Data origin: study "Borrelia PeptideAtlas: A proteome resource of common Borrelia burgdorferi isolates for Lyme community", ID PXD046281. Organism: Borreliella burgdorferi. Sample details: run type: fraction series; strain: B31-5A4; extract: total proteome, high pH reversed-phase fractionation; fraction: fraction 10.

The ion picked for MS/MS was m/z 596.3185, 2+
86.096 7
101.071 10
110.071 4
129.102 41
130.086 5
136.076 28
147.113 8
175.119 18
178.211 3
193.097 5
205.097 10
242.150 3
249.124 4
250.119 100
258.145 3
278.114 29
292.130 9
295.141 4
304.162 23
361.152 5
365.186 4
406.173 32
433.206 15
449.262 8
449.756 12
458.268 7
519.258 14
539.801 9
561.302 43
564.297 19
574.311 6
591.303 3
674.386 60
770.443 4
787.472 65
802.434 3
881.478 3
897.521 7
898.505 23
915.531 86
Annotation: none made
Best match: no reliable match
Measured neutral mass: 1190.622 Da